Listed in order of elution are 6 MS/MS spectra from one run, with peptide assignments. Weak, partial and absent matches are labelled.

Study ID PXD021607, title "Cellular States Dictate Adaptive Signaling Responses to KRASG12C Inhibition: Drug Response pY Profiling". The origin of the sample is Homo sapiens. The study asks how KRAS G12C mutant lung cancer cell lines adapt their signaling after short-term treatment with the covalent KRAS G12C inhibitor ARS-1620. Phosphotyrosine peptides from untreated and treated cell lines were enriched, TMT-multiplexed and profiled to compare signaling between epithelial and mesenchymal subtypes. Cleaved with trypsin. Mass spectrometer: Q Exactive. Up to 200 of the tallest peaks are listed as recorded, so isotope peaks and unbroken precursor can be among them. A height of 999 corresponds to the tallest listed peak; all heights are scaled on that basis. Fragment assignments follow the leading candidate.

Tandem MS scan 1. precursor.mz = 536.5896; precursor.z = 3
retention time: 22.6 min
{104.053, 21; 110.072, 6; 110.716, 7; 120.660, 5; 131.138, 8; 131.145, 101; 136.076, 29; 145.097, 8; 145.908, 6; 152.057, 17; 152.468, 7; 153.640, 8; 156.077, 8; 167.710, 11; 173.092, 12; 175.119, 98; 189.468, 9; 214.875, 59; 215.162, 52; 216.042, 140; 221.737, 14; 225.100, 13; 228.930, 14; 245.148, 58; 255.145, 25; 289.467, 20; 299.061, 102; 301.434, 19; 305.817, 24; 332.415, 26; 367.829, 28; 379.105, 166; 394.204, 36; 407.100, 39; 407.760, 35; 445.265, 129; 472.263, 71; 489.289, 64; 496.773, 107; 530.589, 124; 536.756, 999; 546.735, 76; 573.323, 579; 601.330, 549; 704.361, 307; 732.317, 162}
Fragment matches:
mz,ion
175.119,y1
489.289,y4
245.148,y4++
732.317,y5
546.735,y9++
445.265,b2
573.323,b4
704.361,b5
472.263,y4-NH3
530.589,p-H2O+++
145.097,internal-TA-CO
173.092,internal-TA
104.053,Imm-M
136.076,Imm-Y
216.042,Imm-Y(ph)
131.138,reporter
131.145,reporter
Top hit: [+229.1629]-SQAGMTAY[+79.9663]GTRR - fairly high, 95%
Mods: a TMT 6/10/11-plex tag on the N-terminus and phosphorylation on Y8
Formula: C60[13C]4H108N20[15N]O23PS
Monoisotopic mass: 1606.7490 Da
Bond coverage: 7 of 11
Organism: Homo sapiens

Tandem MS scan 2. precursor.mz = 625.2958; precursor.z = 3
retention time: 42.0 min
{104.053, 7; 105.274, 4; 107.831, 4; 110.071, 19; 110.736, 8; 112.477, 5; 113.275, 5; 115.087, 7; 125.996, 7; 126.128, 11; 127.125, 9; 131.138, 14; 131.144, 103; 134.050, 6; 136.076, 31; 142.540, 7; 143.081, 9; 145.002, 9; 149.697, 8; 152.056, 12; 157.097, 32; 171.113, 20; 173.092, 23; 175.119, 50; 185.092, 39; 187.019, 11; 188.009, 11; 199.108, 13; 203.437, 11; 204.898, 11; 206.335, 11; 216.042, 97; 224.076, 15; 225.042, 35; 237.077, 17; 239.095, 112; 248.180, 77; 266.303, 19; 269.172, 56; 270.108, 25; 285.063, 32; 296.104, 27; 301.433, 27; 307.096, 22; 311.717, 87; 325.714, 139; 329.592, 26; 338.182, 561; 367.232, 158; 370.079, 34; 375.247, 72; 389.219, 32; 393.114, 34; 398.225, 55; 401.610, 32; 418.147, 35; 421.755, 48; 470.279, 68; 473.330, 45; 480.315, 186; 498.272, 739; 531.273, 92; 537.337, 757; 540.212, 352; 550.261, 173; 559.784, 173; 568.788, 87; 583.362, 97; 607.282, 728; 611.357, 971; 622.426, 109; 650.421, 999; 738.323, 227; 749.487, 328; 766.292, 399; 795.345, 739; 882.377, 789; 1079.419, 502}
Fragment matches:
mz,ion
175.119,y1
338.182,y2
550.261,y4
607.282,y5
738.323,y6
795.345,y7
882.377,y8
367.232,b1
480.315,b2
537.337,b3
269.172,b3++
650.421,b4
325.714,b4++
749.487,b5
375.247,b5++
568.788,b8++
531.273,b7-H2O++
559.784,b8-H2O++
622.426,a4
171.113,internal-IG
270.108,internal-GPD
104.053,Imm-M
110.071,Imm-H
136.076,Imm-Y
216.042,Imm-Y(ph)
126.128,reporter
127.125,reporter
131.138,reporter
131.144,reporter
Top hit: [+229.1629]-HIGLVY[+79.9663]SGMGPDYR - fairly high, 90%
Mods: a TMT 6/10/11-plex tag on the N-terminus and phosphorylation on Y6
Formula: C78[13C]4H126N20[15N]O25PS
Monoisotopic mass: 1872.8797 Da
Bond coverage: 12 of 13
Organism: Homo sapiens

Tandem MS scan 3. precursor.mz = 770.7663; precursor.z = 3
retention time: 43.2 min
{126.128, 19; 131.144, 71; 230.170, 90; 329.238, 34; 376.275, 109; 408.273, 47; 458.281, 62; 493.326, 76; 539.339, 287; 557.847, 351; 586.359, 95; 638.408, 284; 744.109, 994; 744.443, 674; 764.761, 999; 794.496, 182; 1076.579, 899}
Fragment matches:
mz,ion
376.275,y1
539.339,y2
638.408,y3
794.496,y5
329.238,b1
458.281,b2
408.273,b3++
493.326,b5++
557.847,b6++
586.359,b7++
764.761,p-NH3+++
230.170,tag ion
126.128,reporter
131.144,reporter
Top hit: [+229.1629]-VEK[+229.1629]IGEGTY[+79.9663]GVVYK[+229.1629] with an M+1 precursor - fairly high, 95%
Mods: a TMT 6/10/11-plex tag on the N-terminus, a TMT 6/10/11-plex tag on K3, phosphorylation on Y9 and a TMT 6/10/11-plex tag on K14
Formula: C95[13C]12H173N19[15N]3O31P
Monoisotopic mass: 2308.2688 Da
Bond coverage: 10 of 13

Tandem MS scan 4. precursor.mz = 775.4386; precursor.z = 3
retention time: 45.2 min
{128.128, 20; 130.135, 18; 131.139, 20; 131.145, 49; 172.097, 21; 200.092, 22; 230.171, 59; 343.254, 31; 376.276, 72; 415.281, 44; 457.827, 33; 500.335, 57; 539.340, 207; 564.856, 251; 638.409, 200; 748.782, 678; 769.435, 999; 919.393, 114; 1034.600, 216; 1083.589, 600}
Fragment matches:
mz,ion
376.276,y1
539.340,y2
638.409,y3
343.254,b1
415.281,b3++
500.335,b5++
564.856,b6++
769.435,p-NH3+++
230.171,tag ion
128.128,reporter
130.135,reporter
131.139,reporter
131.145,reporter
Top hit: [+229.1629]-IEK[+229.1629]IGEGTY[+79.9663]GVVYK[+229.1629] with an M+1 precursor - fairly high, 90%; else [+229.1629]-IEK[+229.1629]IGEGT[+79.9663]YGVVYK[+229.1629] with an M+1 precursor - very low, 5%
Too few site-determining ions to place the modification firmly.
Mods: a TMT 6/10/11-plex tag on the N-terminus, a TMT 6/10/11-plex tag on K3, phosphorylation on Y9 and a TMT 6/10/11-plex tag on K14
Formula: C96[13C]12H175N19[15N]3O31P
Monoisotopic mass: 2322.2845 Da
Bond coverage: 7 of 13
Organism: Homo sapiens

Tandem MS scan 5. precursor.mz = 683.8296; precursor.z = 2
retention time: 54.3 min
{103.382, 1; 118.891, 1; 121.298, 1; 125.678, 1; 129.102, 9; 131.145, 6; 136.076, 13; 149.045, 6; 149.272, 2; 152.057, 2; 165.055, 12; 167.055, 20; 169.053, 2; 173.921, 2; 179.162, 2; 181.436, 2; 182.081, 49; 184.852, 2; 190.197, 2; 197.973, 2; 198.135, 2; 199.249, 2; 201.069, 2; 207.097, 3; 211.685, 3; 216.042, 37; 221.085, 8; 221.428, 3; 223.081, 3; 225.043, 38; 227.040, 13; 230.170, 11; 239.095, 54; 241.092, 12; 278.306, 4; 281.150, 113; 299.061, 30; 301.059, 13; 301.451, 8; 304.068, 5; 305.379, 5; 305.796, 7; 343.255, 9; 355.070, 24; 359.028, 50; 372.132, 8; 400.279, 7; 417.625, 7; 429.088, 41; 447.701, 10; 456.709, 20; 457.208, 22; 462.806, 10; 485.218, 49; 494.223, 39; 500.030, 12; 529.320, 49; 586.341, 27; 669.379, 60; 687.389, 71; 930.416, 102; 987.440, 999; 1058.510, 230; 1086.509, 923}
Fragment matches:
mz,ion
182.081,y1
281.150,y2
343.255,b1
400.279,b2
529.320,b3
586.341,b4
687.389,b5
930.416,b6
987.440,b7
1086.509,b8
669.379,b5-H2O
1058.510,a8
301.059,internal-Y[+79.9663]G
136.076,Imm-Y
216.042,Imm-Y(ph)
230.170,tag ion
131.145,reporter
Top hit: [+229.1629]-IGEGTY[+79.9663]GVVY - high, 99%
Mods: a TMT 6/10/11-plex tag on the N-terminus and phosphorylation on Y6
Formula: C57[13C]4H93N11[15N]O21P
Monoisotopic mass: 1365.6420 Da
Bond coverage: 9 of 9

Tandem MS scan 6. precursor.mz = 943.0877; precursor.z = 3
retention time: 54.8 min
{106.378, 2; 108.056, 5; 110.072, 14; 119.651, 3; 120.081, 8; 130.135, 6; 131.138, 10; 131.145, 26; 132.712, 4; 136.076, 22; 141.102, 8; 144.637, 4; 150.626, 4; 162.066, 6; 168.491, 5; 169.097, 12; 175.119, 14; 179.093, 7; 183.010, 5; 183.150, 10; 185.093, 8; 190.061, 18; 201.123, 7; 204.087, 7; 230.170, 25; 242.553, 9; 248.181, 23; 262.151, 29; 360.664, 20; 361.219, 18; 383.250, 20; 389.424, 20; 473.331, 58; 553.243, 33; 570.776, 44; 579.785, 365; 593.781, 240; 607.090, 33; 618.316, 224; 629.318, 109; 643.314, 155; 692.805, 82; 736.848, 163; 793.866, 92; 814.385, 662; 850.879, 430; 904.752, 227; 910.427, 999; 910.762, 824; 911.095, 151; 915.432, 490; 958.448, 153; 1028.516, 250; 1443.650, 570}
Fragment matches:
mz,ion
175.119,y1
262.151,y2
361.219,y3
814.385,y6
915.432,y7
1028.516,y8
1443.650,y12
618.316,b3
910.427,y16-H3PO4++
593.781,b9-H3PO4++
643.314,b10-H3PO4++
850.879,b14-H3PO4++
553.243,internal-PY[+79.9663]LV
110.072,Imm-H
120.081,Imm-F
136.076,Imm-Y
230.170,tag ion
130.135,reporter
131.138,reporter
131.145,reporter
Top hit: [+229.1629]-LC[+57.0215]DFGSAS[+79.9663]HVADNDITPY[+79.9663]LVSR with an M+1 precursor - low, 45%; else [+229.1629]-LC[+57.0215]DFGS[+79.9663]ASHVADNDITPY[+79.9663]LVSR with an M+1 precursor - low, 40%
Too few site-determining ions to place the modification firmly.
Organism: Homo sapiens